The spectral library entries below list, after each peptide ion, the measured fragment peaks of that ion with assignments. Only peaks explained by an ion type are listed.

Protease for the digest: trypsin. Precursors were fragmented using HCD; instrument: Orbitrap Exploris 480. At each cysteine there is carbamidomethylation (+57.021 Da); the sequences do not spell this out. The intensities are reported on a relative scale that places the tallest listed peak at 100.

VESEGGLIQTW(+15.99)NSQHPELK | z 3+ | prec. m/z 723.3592
110.071 ... 8 H immonium
129.102 ... 25 y1-H2O
130.086 ... 8 y1-NH3
147.113 ... 14 y1
189.087 ... 13 int(ES-CO)
199.071 ... 9 int(ES-H2O)
201.123 ... 100 a2
217.082 ... 14 int(ES)
228.134 ... 16 int(GGL)
229.118 ... 65 b2
242.150 ... 7 int(IQ)
260.197 ... 16 y2
298.139 ... 5 b3-H2O
316.150 ... 6 b3
331.124 ... 8 int(SEGG)
340.186 ... 6 int(PEL)
341.217 ... 8 int(GGLI)
486.291 ... 57 y4
568.777 ... 21 y9-H2O^2+
623.351 ... 15 y5
628.306 ... 7 y10^2+
683.828 ... 11 y11-NH3^2+
692.334 ... 7 y11^2+
748.876 ... 6 y12^2+
749.381 ... 8 y12^2+ 13C
838.440 ... 12 y7
853.438 ... 5 y15-H2O^2+
862.444 ... 10 y15^2+
952.485 ... 16 y8
961.967 ... 7 y17-NH3^2+
970.474 ... 6 y17^2+
970.979 ... 9 y17^2+ 13C
1136.546 ... 29 y9-H2O
1154.558 ... 13 y9
1238.574 ... 5 y10-NH3
1255.606 ... 36 y10
1365.649 ... 8 y11-H2O
1366.636 ... 18 y11-NH3
1383.666 ... 24 y11
1496.741 ... 10 y12
Confidence in the match: 0.90

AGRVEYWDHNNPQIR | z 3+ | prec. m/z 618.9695
110.071 ... 94 H immonium
136.075 ... 7 Y immonium
159.091 ... 23 W immonium
175.118 ... 23 y1
225.098 ... 5 int(DH-CO)
226.118 ... 4 int(PQ)
252.109 ... 6 int(HN)
253.093 ... 5 int(DH)
268.140 ... 5 b3-NH3
285.167 ... 5 b3
288.203 ... 5 y2
416.261 ... 4 y3
431.219 ... 5 y7-NH3^2+
439.732 ... 29 y7^2+
480.221 ... 5 b8-H2O^2+
489.225 ... 4 b8^2+
496.286 ... 6 y4-NH3
497.246 ... 5 y8^2+
513.275 ... 12 b5
513.315 ... 60 y4
557.756 ... 28 b9^2+
590.286 ... 3 y9^2+
605.771 ... 4 b10-H2O^2+
610.329 ... 7 y5-NH3
612.966 ... 16 precursor-H2O^3+
613.296 ... 50 precursor-NH3^3+
614.777 ... 27 b10^2+
627.356 ... 41 y5
648.345 ... 5 a6
662.792 ... 4 b11-H2O^2+
663.288 ... 12 b11-NH3^2+
671.799 ... 24 b11^2+
676.340 ... 25 b6
720.325 ... 3 b12^2+
724.372 ... 11 y6-NH3
741.399 ... 74 y6
784.355 ... 5 b13^2+
862.420 ... 11 b7
878.458 ... 16 y7
976.453 ... 3 y8-NH3
977.445 ... 100 b8
993.483 ... 12 y8
1114.505 ... 4 b9
Confidence in the match: 0.99

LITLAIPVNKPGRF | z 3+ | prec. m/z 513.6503
120.080 ... 3 F immonium
157.133 ... 9 int(LA-CO)
169.133 ... 8 int(PV-CO)
185.128 ... 5 int(LA)
187.144 ... 30 int(IT-CO)
197.128 ... 6 int(PV)
199.180 ... 68 a2
211.144 ... 1 int(IP)
215.139 ... 38 int(IT)
227.175 ... 18 b2
243.145 ... 4 int(NK)
268.165 ... 2 int(TLA-H2O)
286.176 ... 52 int(TLA)
298.212 ... 1 int(LAI)
310.212 ... 6 b3-H2O
311.171 ... 4 int(PVN)
328.222 ... 5 b3
359.702 ... 2 y6^2+
381.249 ... 2 int(AIPV)
399.259 ... 5 int(ITLA)
409.237 ... 3 y7^2+
439.265 ... 4 int(PVNK)
449.249 ... 3 y8-NH3^2+
457.763 ... 52 y8^2+
459.234 ... 1 y4-NH3
476.260 ... 20 y4
494.333 ... 2 b5-H2O
549.824 ... 4 y10^2+
604.356 ... 5 y5
606.365 ... 3 y11^2+
607.417 ... 2 b6-H2O
656.889 ... 4 y12^2+
701.373 ... 2 y6-NH3
718.398 ... 16 y6
817.466 ... 7 y7
897.493 ... 5 y8-NH3
914.518 ... 100 y8
1027.602 ... 5 y9
1098.640 ... 9 y10
Confidence in the match: 0.99